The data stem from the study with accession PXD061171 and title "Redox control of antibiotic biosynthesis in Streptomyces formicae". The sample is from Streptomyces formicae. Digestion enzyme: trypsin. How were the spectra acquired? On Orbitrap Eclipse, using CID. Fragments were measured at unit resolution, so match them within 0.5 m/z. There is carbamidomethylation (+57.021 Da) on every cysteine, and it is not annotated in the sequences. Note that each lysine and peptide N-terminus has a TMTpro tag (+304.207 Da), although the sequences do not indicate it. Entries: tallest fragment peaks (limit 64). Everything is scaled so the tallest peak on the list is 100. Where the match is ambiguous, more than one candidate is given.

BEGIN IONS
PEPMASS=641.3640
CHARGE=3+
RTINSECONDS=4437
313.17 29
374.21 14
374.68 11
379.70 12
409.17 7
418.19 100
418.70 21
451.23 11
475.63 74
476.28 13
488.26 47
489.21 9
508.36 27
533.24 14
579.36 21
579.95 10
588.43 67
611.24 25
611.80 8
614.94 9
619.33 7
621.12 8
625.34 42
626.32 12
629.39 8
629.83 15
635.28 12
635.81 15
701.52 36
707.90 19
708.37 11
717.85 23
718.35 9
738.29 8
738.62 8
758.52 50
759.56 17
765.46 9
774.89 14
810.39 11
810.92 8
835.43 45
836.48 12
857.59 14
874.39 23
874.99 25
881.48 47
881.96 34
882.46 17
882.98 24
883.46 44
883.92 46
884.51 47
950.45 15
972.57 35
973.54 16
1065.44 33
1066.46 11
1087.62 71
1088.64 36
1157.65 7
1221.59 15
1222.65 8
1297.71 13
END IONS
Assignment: VALIGVDDPLHNAQR
How sure: 99%
Modifications: only the fixed ones | Monoisotopic mass: 1921.0706 Da | Share of listed intensity explained: 63% | Cleavages seen: 12 of 14 | Source protein: Putative cytochrome P450 (KY5_6369c, A0A291QIN3) | Residues: 83-97 | Protein's organism: Streptomyces formicae | Measured neutral mass: 1921.070 Da | Order not fixed by the main ion series: V1-L3
Marked peaks: 374.21 y3; 488.26 y4; 625.34 y5; 313.17 y5^2+; 738.29 y6; 835.43 y7; 418.19 y7^2+; 950.45 y8; 475.63 y8^2+; 1065.44 y9; 533.24 y9^2+; 1221.59 y11; 611.24 y11^2+; 588.43 b3; 701.52 b4; 758.52 b5; 857.59 b6; 972.57 b7; 1087.62 b8; 1297.71 b10; 717.85 b11^2+; 774.89 b12^2+; 810.39 b13^2+; 874.39 b14^2+; 409.17 y7-H2O^2+; 489.21 y4 isotope; 626.32 y5 isotope; 759.56 b5 isotope; 836.48 y7 isotope; 973.54 b7 isotope; 1066.46 y9 isotope; 1088.64 b8 isotope; 1222.65 y11 isotope